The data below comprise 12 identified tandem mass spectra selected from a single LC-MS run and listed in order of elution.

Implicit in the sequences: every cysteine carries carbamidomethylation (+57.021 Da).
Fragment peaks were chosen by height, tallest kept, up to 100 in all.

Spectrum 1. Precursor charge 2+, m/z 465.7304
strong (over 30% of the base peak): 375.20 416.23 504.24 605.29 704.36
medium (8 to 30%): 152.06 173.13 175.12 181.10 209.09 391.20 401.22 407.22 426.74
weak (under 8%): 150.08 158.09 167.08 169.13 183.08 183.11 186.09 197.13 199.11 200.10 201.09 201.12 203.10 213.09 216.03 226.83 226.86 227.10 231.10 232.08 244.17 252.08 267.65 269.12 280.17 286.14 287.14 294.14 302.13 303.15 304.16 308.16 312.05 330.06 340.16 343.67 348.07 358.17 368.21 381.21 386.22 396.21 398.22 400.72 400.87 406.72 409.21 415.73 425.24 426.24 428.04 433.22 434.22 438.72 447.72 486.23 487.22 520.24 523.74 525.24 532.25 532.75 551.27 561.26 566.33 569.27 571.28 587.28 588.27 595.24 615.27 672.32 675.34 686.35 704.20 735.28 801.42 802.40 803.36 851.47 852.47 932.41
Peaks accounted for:
175.12  y(1) +R
304.16  y(2) +E
375.20  y(3) +A
504.24  y(4) +E
605.29  y(5) +T
303.15  y(5)^2
704.36  y(6) +V
801.42  y(7) +P
227.10  b(2) +EP
158.09  y(1)-NH3
287.14  y(2)-NH3
358.17  y(3)-NH3
486.23  y(4)-H2O
587.28  y(5)-H2O
588.27  y(5)-NH3
294.14  y(5)-H2O^2
686.35  y(6)-H2O
343.67  y(6)-H2O^2
209.09  b(2)-H2O
308.16  b(3)-H2O
409.21  b(4)-H2O
199.11  a(2)
169.13  int. PV-CO
173.13  int. VT-CO
183.08  int. EA-H2O
183.11  int. VT-H2O
197.13  int. PV
201.09  int. EA
201.12  int. VT
203.10  int. TE-CO
213.09  int. TE-H2O
231.10  int. TE
302.13  int. TEA
Match: EPVTEAER
Posterior probability: 99%
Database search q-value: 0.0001 | Measured neutral mass: 929.446 Da
Likely interfering peptide: HAQEEMTHMQR (3+), giving y(3) 434.22, y(4) 571.28, y(5) 672.32, y(6) 803.36, y(7) 932.41

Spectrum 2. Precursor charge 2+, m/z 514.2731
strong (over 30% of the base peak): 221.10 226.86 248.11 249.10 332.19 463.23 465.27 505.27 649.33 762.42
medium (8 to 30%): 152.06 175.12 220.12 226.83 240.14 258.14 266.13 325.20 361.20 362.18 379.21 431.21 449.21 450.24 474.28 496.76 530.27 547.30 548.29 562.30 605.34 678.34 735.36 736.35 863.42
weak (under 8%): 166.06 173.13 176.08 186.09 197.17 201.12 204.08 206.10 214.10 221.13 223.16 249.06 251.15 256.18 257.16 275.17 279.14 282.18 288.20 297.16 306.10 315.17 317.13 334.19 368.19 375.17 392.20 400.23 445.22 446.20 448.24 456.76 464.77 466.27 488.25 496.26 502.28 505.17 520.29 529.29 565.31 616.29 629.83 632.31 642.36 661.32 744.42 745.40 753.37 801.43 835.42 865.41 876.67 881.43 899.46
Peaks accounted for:
275.17  y(2) +QK
332.19  y(3) +G
463.23  y(4) +M
562.30  y(5) +V
649.33  y(6) +S
762.42  y(7) +L
450.24  y(8)^2 +H
266.13  b(2) +QH
379.21  b(3) +L
565.31  b(5) +SV
753.37  b(7) +MG
881.43  b(8) +Q
257.16  y(2)-H2O
258.14  y(2)-NH3
315.17  y(3)-NH3
446.20  y(4)-NH3
632.31  y(6)-NH3
745.40  y(7)-NH3
248.11  b(2)-H2O
249.10  b(2)-NH3
361.20  b(3)-H2O
362.18  b(3)-NH3
448.24  b(4)-H2O
449.21  b(4)-NH3
547.30  b(5)-H2O
548.29  b(5)-NH3
678.34  b(6)-H2O
735.36  b(7)-H2O
736.35  b(7)-NH3
368.19  b(7)-H2O^2
863.42  b(8)-H2O
505.27  precursor-H2O^2
173.13  int. LS-CO
186.09  int. GQ
201.12  int. LS
223.16  int. HL-CO
251.15  int. HL
317.13  int. MGQ
375.17  int. SVMG
Match: QHLSVMGQK
Posterior probability: 99%
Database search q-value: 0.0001 | Measured neutral mass: 1026.532 Da

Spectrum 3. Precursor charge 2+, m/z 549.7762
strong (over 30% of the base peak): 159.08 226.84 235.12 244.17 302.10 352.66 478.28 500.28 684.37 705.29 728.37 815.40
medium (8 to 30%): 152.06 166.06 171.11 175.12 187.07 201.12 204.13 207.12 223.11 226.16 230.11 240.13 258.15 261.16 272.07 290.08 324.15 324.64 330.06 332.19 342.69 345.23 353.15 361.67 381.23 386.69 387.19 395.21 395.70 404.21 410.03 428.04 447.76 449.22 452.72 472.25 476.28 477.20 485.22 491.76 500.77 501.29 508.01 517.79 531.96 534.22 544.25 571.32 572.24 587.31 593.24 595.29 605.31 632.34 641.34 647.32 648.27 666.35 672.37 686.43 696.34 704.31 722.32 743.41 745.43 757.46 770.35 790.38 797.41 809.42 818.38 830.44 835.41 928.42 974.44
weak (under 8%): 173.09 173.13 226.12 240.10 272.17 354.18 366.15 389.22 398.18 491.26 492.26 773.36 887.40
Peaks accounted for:
500.28  y(4)
587.31  y(5) +S
684.37  y(6) +P
342.69  y(6)^2
492.26  y(9)^2 +ADL
187.07  b(2) +DA
302.10  b(3) +D
258.15  y(2)-NH3
666.35  y(6)-H2O
159.08  a(2)
Match: DADLPSPQQK
Posterior probability: 99%
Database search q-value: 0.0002 | Measured neutral mass: 1097.538 Da
Likely interfering peptide: QEVHGNGLSSYPHPK (3+), giving y(2) 244.17, y(3) 381.23, b(7) 722.32, y(6) 728.37, y(7) 815.40

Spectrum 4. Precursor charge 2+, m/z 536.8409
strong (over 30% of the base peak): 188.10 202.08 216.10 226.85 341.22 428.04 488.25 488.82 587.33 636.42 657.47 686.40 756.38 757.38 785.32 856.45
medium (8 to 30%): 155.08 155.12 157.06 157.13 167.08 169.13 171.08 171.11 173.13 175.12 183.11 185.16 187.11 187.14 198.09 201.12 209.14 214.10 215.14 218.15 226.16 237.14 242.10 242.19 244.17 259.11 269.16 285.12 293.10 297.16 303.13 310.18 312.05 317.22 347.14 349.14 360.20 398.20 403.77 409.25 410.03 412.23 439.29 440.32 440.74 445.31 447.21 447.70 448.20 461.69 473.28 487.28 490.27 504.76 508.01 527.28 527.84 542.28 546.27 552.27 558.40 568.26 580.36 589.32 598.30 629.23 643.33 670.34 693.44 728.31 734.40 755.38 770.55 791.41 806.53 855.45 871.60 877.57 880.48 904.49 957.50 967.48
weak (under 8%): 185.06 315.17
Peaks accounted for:
218.15  y(2) +AK
317.22  y(3) +V
445.31  y(4) +K
558.40  y(5) +L
657.47  y(6) +V
770.55  y(7) +I
871.60  y(8) +T
202.08  b(2) +SN
303.13  b(3) +T
201.12  y(2)-NH3
185.06  b(2)-NH3
285.12  b(3)-H2O
398.20  b(4)-H2O
527.84  precursor-H2O^2
Match: SNTIVLKVAK
Posterior probability: 90%
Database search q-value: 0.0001 | Measured neutral mass: 1071.667 Da

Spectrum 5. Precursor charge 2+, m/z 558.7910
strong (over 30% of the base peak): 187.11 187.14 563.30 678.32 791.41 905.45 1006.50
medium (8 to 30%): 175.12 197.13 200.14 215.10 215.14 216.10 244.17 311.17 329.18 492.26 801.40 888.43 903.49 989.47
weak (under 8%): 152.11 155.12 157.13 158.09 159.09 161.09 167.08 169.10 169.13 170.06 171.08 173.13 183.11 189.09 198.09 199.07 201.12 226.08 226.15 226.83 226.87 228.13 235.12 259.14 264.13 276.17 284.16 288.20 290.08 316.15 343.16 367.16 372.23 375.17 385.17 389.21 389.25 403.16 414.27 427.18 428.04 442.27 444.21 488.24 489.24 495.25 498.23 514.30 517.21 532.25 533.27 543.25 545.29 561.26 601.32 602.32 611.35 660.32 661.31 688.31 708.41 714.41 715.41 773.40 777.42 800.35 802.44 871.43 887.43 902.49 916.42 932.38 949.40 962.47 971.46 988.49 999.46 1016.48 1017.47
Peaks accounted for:
244.17  y(2) +PK
488.24  y(4) +ED
601.32  y(5) +L
714.41  y(6) +L
902.49  y(8) +TS
215.10  b(2) +DV
316.15  b(3) +T
226.15  y(2)-H2O
385.17  b(4)-H2O
611.35  b(6)-H2O
187.11  a(2)
Match: DVTSLLEDPK
Posterior probability: 90%
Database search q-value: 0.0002 | Measured neutral mass: 1115.567 Da

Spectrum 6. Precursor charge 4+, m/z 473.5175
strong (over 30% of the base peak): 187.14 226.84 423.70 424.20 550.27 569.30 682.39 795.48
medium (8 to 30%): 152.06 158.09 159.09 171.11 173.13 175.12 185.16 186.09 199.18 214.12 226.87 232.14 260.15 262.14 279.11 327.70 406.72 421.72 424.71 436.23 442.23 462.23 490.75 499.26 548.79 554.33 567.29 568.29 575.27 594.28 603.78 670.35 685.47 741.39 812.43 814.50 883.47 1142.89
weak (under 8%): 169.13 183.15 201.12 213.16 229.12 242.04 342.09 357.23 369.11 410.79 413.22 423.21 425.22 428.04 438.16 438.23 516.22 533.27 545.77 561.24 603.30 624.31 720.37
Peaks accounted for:
262.14  y(2) +DK
670.35  y(6)
741.39  y(7) +A
812.43  y(8) +A
406.72  y(8)^2
883.47  y(9) +A
442.23  y(9)^2
499.26  y(10)^2 +N
548.79  y(11)^2 +V
201.12  b(2) +SI
357.23  b(3) +R
569.30  b(5) +PD
682.39  b(6) +I
795.48  b(7) +I
490.75  y(10)-NH3^2
173.13  a(2)
214.12  int. AAA
Match: SIRPDIIVNAAAHTAVDK
Posterior probability: 99%
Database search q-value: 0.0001 | Measured neutral mass: 1890.041 Da

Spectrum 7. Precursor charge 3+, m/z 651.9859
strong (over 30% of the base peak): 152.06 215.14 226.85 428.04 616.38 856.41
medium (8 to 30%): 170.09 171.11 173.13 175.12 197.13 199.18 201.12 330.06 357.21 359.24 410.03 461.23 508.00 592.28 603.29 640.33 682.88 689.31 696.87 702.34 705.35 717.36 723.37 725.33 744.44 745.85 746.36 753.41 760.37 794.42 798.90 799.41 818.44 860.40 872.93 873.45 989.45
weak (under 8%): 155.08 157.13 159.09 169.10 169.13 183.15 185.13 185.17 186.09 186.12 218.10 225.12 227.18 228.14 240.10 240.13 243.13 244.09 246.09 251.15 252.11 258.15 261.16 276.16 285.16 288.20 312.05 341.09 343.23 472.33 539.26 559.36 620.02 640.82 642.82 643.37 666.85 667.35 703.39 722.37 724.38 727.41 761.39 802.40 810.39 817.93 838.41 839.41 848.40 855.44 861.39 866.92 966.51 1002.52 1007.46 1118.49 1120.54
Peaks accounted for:
276.16  y(2) +EK
461.23  y(4) +GQ
592.28  y(5) +M
705.35  y(6) +L
818.44  y(7) +I
666.85  y(11)^2
717.36  y(12)^2 +T
798.90  y(13)^2 +Y
856.41  y(14)^2 +D
243.13  b(2) +EI
258.15  y(2)-H2O
225.12  b(2)-H2O
760.37  b(6)-H2O
1118.49  b(9)-H2O
215.14  a(2)
667.35  y(11)^2 isotope
Match: EIDYTRPTCILMGQEK
Posterior probability: 99%
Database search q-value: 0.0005 | Measured neutral mass: 1952.936 Da

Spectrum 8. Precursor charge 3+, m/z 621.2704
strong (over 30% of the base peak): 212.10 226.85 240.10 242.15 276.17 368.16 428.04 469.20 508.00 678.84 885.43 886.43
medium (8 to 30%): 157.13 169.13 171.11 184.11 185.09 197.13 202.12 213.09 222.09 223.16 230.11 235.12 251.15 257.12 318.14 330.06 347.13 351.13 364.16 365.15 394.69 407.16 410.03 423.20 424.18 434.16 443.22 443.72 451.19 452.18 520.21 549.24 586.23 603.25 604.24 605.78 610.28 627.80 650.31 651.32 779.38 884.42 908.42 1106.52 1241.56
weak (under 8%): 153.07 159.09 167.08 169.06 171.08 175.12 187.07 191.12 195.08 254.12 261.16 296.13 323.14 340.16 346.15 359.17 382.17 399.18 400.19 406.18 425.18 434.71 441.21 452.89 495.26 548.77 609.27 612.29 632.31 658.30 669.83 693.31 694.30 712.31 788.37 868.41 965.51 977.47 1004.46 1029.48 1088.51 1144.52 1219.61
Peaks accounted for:
495.26  y(4)
632.31  y(5) +H
779.38  y(6) +F
1029.48  y(8) +SY
1144.52  y(9) +D
1241.56  y(10) +P
187.07  b(2) +EG
612.29  y(10)-H2O^2
169.06  b(2)-H2O
240.10  b(3)-H2O
603.25  b(6)-H2O
230.11  a(3)
Match: EGAFTDPDSYFHNYAK
Posterior probability: 90%
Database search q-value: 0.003 | Measured neutral mass: 1860.789 Da

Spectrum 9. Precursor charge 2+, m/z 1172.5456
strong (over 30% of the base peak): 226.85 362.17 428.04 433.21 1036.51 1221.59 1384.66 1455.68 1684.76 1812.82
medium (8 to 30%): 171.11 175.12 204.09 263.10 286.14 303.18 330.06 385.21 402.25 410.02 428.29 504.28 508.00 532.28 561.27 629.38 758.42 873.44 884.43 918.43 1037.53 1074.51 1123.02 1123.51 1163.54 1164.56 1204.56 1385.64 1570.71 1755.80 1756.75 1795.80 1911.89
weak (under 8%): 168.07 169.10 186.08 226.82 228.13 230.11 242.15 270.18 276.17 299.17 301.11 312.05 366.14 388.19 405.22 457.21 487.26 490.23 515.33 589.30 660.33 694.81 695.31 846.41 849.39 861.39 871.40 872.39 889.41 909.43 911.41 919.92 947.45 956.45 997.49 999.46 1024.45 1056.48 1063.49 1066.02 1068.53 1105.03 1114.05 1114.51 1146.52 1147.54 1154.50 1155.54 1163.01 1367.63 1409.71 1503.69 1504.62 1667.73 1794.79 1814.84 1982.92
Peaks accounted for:
175.12  y(1) +R
303.18  y(2) +Q
402.25  y(3) +V
515.33  y(4) +L
629.38  y(5) +N
758.42  y(6) +E
873.44  y(7) +D
1036.51  y(8) +Y
1164.56  y(9) +Q
1221.59  y(10) +G
1384.66  y(11) +Y
1455.68  y(12) +A
1570.71  y(13) +D
1684.76  y(14) +N
1755.80  y(15) +A
1812.82  y(16) +G
1911.89  y(17) +V
956.45  y(17)^2
1982.92  y(18) +A
263.10  b(2) +FD
362.17  b(3) +V
433.21  b(4) +A
532.28  b(5) +V
589.30  b(6) +G
660.33  b(7) +A
889.41  b(9) +ND
1123.51  b(11) +AY
1147.54  y(9)-NH3
1204.56  y(10)-NH3
1367.63  y(11)-NH3
1667.73  y(14)-NH3
1794.79  y(16)-H2O
1795.80  y(16)-NH3
871.40  b(9)-H2O
872.39  b(9)-NH3
405.22  a(4)
504.28  a(5)
1163.54  precursor-H2O^2
171.11  int. VA
228.13  int. NL
270.18  int. VAV
286.14  int. DVA
299.17  int. AVGA
301.11  int. AND
385.21  int. DVAV
Match: FDVAVGANDAYGQYDENLVQR
Posterior probability: 99%
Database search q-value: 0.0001 | Measured neutral mass: 2343.077 Da

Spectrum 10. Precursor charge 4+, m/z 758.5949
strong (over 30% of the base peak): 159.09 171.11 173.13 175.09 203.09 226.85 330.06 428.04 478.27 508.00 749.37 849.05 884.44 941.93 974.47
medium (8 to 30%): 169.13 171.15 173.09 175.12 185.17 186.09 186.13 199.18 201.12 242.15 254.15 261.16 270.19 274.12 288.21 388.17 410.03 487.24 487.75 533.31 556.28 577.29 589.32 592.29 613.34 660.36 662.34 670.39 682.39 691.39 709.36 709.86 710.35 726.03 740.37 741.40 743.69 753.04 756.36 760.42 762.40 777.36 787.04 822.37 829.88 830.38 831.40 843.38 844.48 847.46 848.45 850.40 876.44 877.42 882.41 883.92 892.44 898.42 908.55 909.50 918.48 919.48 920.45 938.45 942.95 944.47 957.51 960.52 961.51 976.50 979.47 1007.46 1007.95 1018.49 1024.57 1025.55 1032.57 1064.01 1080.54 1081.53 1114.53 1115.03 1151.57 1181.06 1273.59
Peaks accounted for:
175.12  y(1) +R
592.29  y(6)
762.40  y(8) +GI
877.42  y(9) +D
974.47  y(10) +P
487.75  y(10)^2
556.28  y(11)^2 +H
756.36  y(15)^2
829.88  y(16)^2 +F
898.42  y(17)^2 +H
941.93  y(18)^2 +S
1007.46  y(19)^2 +M
1064.01  y(20)^2 +L
1114.53  y(21)^2 +T
787.04  y(22)^3 +M
849.05  y(24)^3 +GE
203.09  b(2) +AM
274.12  b(3) +A
388.17  b(4) +N
487.24  b(5) +V
1018.49  b(10)
175.09  a(2)
830.38  y(16)^2 isotope
1115.03  y(21)^2 isotope
Match: AMANVGEMTLMSHFAEAEHPDGISGAMAR
Posterior probability: 99%
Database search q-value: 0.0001 | Measured neutral mass: 3030.350 Da

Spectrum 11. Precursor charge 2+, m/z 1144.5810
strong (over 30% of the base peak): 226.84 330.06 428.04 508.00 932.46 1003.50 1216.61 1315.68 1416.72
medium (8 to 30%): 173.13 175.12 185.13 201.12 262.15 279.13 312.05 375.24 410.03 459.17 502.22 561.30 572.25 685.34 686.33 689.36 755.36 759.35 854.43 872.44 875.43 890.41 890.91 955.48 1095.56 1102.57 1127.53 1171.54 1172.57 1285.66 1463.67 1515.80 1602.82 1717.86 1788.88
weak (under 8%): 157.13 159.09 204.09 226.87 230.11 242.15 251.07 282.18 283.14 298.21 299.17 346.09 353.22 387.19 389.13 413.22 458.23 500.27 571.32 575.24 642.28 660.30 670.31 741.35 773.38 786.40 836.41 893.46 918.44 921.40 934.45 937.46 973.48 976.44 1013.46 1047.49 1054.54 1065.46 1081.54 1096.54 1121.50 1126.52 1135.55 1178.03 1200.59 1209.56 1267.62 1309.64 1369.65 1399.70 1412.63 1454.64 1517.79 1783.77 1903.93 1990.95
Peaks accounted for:
175.12  y(1) +R
262.15  y(2) +S
375.24  y(3) +I
561.30  y(5) +GE
689.36  y(6) +Q
875.43  y(7) +W
932.46  y(8) +G
1003.50  y(9) +A
1102.57  y(10) +V
1216.61  y(11) +N
1315.68  y(12) +V
1416.72  y(13) +T
1515.80  y(14) +V
1602.82  y(15) +S
1717.86  y(16) +D
1788.88  y(17) +A
1903.93  y(18) +D
1990.95  y(19) +S
185.13  b(2) +IA
298.21  b(3) +L
500.27  b(5) +SD
571.32  b(6) +A
686.33  b(7) +D
773.38  b(8) +S
872.44  b(9) +V
973.48  b(10) +T
1285.66  b(13) +VNV
1399.70  y(13)-NH3
755.36  b(8)-H2O
854.43  b(9)-H2O
955.48  b(10)-H2O
1054.54  b(11)-H2O
157.13  a(2)
173.13  int. LS-CO
201.12  int. LS
387.19  int. ALSD
389.13  int. SDAD
159.09  W immonium
Match: IALSDADSVTVNVAGWQGEISR
Posterior probability: 99%
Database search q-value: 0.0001 | Measured neutral mass: 2287.147 Da

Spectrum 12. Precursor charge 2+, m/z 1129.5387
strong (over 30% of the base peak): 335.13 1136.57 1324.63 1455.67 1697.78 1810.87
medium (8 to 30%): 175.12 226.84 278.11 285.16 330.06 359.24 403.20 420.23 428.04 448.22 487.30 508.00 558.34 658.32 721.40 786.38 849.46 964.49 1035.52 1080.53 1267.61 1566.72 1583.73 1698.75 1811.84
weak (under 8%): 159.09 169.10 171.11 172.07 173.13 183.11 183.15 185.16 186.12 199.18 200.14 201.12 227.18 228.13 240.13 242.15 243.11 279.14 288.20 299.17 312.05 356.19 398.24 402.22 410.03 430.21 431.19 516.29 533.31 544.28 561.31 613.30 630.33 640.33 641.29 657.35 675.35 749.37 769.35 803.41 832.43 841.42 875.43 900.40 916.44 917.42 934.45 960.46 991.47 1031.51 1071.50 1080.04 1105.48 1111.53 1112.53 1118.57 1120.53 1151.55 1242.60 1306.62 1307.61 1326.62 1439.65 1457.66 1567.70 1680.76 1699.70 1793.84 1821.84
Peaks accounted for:
175.12  y(1) +R
288.20  y(2) +L
359.24  y(3) +A
487.30  y(4) +Q
558.34  y(5) +A
721.40  y(6) +Y
849.46  y(7) +Q
964.49  y(8) +D
1035.52  y(9) +A
1136.57  y(10) +T
1267.61  y(11) +M
1324.63  y(12) +G
1455.67  y(13) +M
1583.73  y(14) +Q
1697.78  y(15) +N
1810.87  y(16) +L
278.11  b(2) +YN
335.13  b(3) +G
448.22  b(4) +I
561.31  b(5) +L
675.35  b(6) +N
803.41  b(7) +Q
934.45  b(8) +M
991.47  b(9) +G
832.43  y(7)-NH3
1118.57  y(10)-H2O
1306.62  y(12)-H2O
1307.61  y(12)-NH3
1566.72  y(14)-NH3
1680.76  y(15)-NH3
1793.84  y(16)-NH3
430.21  b(4)-H2O
431.19  b(4)-NH3
544.28  b(5)-NH3
658.32  b(6)-NH3
786.38  b(7)-NH3
916.44  b(8)-H2O
917.42  b(8)-NH3
1105.48  b(10)-NH3
420.23  a(4)
533.31  a(5)
1120.53  precursor-H2O^2
171.11  int. GI
172.07  int. NG
199.18  int. IL-CO
200.14  int. LN-CO
227.18  int. IL
228.13  int. LN
243.11  int. NQ
285.16  int. NGI
356.19  int. LNQ
398.24  int. NGIL
Match: YNGILNQMGMTADQYAQALR
Posterior probability: 99%
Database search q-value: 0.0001 | Measured neutral mass: 2257.063 Da

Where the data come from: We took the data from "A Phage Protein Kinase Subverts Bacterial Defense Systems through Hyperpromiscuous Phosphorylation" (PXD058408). The sample under study is from Escherichia coli. Protease: trypsin. Ions fragmented via HCD.